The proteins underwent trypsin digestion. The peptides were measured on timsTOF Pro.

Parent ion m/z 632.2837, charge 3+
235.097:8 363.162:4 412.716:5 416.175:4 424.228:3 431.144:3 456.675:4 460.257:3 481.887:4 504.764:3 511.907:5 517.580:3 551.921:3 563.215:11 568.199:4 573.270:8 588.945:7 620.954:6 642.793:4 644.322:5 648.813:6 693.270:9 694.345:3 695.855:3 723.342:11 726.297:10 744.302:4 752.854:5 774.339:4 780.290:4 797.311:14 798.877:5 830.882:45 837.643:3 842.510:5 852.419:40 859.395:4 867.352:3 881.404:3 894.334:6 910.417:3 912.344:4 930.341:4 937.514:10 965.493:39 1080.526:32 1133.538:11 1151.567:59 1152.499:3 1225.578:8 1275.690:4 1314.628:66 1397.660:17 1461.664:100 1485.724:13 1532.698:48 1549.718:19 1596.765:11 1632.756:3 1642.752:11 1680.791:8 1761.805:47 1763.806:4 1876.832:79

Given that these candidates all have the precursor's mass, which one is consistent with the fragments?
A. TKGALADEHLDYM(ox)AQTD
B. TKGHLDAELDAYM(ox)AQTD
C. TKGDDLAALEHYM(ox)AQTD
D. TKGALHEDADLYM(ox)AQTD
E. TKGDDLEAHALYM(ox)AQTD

B; TKGHLDAELDAYM(ox)AQTD.

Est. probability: 99%
Peak annotations:
y8 930.34
b4 424.23
b8 852.42
b9 965.49
b10 1080.53
b11 1151.57
b12 1314.63
b13 1461.66
b14 1532.70
b15^2 830.88
b16 1761.81
b16^2 881.40
y4-H2O 416.18
y5-H2O 563.22
y7-H2O 797.31
y8-H2O 912.34
b12-H2O^2 648.81
b13-CH4SO 1397.66
b15-CH4SO 1596.77
b15-H2O 1642.75